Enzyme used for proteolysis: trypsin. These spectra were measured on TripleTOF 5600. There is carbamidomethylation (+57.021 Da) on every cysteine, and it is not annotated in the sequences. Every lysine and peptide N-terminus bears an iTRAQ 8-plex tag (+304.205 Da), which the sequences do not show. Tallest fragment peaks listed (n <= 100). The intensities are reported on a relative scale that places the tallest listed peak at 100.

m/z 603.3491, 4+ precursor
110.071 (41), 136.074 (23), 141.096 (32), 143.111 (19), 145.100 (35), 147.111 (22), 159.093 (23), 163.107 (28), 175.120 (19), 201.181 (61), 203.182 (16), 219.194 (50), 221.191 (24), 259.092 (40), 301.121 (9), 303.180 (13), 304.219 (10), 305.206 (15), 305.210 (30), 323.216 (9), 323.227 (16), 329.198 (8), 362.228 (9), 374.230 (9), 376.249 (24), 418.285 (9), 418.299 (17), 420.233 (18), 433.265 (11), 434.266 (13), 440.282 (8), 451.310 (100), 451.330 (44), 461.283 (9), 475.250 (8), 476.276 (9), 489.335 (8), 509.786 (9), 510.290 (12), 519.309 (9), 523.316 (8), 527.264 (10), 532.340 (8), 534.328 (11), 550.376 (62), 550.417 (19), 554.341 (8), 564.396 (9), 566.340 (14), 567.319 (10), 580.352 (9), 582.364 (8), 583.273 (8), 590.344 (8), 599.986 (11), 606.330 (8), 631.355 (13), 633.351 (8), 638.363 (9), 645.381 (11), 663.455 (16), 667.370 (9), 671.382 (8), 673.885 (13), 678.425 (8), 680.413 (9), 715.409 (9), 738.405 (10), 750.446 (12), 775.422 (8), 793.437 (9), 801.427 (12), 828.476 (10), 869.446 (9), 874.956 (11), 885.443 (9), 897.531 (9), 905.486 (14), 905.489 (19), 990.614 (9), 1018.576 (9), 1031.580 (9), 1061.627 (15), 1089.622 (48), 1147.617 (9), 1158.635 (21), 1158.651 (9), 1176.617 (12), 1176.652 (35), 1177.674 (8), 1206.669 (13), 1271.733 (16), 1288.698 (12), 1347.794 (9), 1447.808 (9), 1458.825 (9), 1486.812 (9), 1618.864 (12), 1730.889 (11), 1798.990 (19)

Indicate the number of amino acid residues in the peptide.
Residue count: 17.

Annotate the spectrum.
| m/z | ion |
|---|---|
| 451.310 | y1 +K |
| 550.376 | y2 +V |
| 663.455 | y3 +L |
| 420.233 | b1 +D |
| 905.489 | b5 |
| 1018.576 | b6 +L |
| 509.786 | b6++ |
| 1089.622 | b7 +A |
| 1176.652 | b8 +S |
| 645.381 | b9++ +L |
| 673.885 | b10++ +G |
| 1447.808 | b11 +T |
| 1618.864 | b13 +GN |
| 1158.635 | b8-H2O |
| 1271.733 | b9-H2O |
| 715.409 | b11-H2O++ |
| 1486.812 | b12-H2O |
| 801.427 | b13-NH3++ |
| 1730.889 | b14-NH3 |
| 1061.627 | a7 |
| 305.210 | tag ion |

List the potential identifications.
- DRETVLASLGTGNELVK, probability 99%

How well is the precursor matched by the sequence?
theoretical_mz=603.3495; error=-0.6 ppm.

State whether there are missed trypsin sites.
Uncut after R2; total 1.